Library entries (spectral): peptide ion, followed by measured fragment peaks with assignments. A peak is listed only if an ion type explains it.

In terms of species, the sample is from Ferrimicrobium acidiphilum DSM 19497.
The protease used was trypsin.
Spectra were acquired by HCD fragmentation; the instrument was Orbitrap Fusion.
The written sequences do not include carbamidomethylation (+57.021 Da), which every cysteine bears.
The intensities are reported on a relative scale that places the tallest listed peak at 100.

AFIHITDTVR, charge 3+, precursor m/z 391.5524
<peaks>
704.394 / 100.0 (y6)
421.231 / 89.4 (y7(2+))
591.311 / 72.7 (y5)
120.081 / 60.5 (imm. F)
251.151 / 50.5 (int. IH)
191.118 / 44.3 (a2)
841.453 / 26.2 (y7)
375.236 / 25.6 (y3)
110.071 / 24.1 (imm. H)
223.156 / 23.4 (int. IH-28)
477.773 / 19.4 (y8(2+))
398.219 / 18.6 (int. FIH)
490.263 / 16.4 (y4)
175.119 / 11.1 (y1)
551.307 / 10.7 (y9(2+))
412.225 / 9.1 (y7-18(2+))
364.235 / 8.1 (int. IHI)
219.113 / 6.3 (b2)
469.259 / 5.4 (b4)
686.384 / 5.0 (y6-18)
274.188 / 4.9 (y2)
573.299 / 3.3 (y5-18)
467.227 / 3.2 (int. HITD)
468.767 / 2.9 (y8-18(2+))
441.262 / 2.3 (a4)
511.305 / 2.2 (int. FIHI)
257.162 / 2.1 (y2-17)
158.093 / 1.8 (y1-17)
</peaks>
Confidence in the match: very strong, 99%

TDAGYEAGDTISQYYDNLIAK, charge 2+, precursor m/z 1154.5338
<peaks>
1214.604 / 100.0 (y10)
1600.782 / 79.0 (y14)
1671.820 / 62.9 (y15)
999.514 / 40.4 (y8)
1428.733 / 37.8 (y12)
1800.859 / 35.6 (y16)
1327.686 / 35.1 (y11)
836.450 / 31.5 (y7)
637.247 / 29.3 (b6)
1543.766 / 22.0 (y13)
673.388 / 20.9 (y6)
558.360 / 17.7 (y5)
508.204 / 17.3 (b5)
1127.566 / 16.8 (y9)
1076.457 / 16.5 (b11-18)
690.271 / 16.3 (b7-18)
480.209 / 15.8 (a5)
708.285 / 15.4 (b7)
981.384 / 15.3 (b10)
880.330 / 15.3 (b9)
963.373 / 15.1 (b10-18)
619.237 / 14.9 (b6-18)
218.149 / 14.8 (y2)
331.234 / 13.6 (y3)
1094.466 / 13.0 (b11)
345.140 / 12.9 (b4)
1110.547 / 9.4 (y9-17)
490.192 / 9.1 (b5-18)
1654.792 / 8.2 (y15-17)
</peaks>
Confidence in the match: very strong, 99%

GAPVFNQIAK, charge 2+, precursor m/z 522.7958
<peaks>
458.767 / 100.0 (y8(2+))
720.405 / 49.3 (y6)
169.134 / 17.4 (int. PV-28)
819.472 / 15.6 (y7)
916.525 / 12.7 (y8)
197.129 / 11.8 (int. PV)
573.336 / 5.6 (y5)
218.150 / 3.1 (y2)
226.119 / 3.0 (b3)
101.071 / 2.7 (a2)
129.066 / 2.7 (b2)
586.299 / 2.6 (b6)
147.113 / 2.5 (y1)
699.386 / 2.0 (int. PVFNQI)
297.192 / 1.6 (a4)
390.177 / 1.5 (int. FNQ)
331.235 / 1.3 (y3)
325.189 / 1.3 (b4)
344.198 / 1.0 (int. PVF)
</peaks>
Confidence in the match: very strong, 99%